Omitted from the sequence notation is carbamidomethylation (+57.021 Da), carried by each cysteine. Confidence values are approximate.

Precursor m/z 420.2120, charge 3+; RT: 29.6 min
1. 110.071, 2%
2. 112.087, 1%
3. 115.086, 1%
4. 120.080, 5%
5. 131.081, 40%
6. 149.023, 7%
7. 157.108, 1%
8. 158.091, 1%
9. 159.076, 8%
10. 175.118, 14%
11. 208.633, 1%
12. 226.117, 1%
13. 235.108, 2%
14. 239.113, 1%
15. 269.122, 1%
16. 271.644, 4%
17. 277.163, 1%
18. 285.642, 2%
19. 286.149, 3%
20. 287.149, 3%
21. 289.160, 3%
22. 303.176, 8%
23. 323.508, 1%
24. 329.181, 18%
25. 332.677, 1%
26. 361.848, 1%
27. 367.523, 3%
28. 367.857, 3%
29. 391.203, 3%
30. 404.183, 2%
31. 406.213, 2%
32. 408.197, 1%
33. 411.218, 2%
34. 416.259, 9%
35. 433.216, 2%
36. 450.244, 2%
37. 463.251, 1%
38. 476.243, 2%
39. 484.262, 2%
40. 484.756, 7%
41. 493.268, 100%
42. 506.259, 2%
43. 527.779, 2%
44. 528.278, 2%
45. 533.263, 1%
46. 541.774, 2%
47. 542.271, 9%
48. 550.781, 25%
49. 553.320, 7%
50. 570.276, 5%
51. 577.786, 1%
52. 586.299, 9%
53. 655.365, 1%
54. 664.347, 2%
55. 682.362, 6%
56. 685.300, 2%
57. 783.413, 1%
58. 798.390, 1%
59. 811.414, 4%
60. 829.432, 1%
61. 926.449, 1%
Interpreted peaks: 493.268 y7(2+); 131.081 a2; 550.781 y8(2+); 329.181 y7(3+); 175.118 y1; 416.259 y3; 586.299 y9(2+); 542.271 y8-NH3(2+); 159.076 b2; 303.176 y2; 553.320 y4; 484.756 y7-NH3(2+); 682.362 y5; 570.276 internal-FREH; 120.080 imm(F); 286.149 y2-NH3; 367.857 y8(3+) 13C; 367.523 y8(3+); 391.203 y9(3+); 110.071 imm(H); 433.216 internal-FRE; 664.347 y5-H2O; 541.774 y8-H2O(2+); 411.218 y6-NH3(2+); 484.262 y7-H2O(2+); 112.087 imm(R-NH3); 157.108 y1-H2O; 577.786 y9-NH3(2+); 277.163 y4(2+); 158.091 y1-NH3; 332.677 y5-H2O(2+); 208.633 y3(2+)
Proposed peptide: SAN(+0.98)FREHIQR
Probability correct: 0.99
PTMs: deamidation on N3
Theoretical neutral mass: 1257.6214 Da
Precursor mass error: -5.8 ppm
Explained intensity: 84%
Backbone bonds with an ion: 8 of 9
Species: Homo sapiens
Observed mass: 1257.614 Da
Order not shown by the fragments: F4-R5

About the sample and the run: Sample species: Homo sapiens. Digestion protease: trypsin. Tandem mass spectra were obtained by HCD.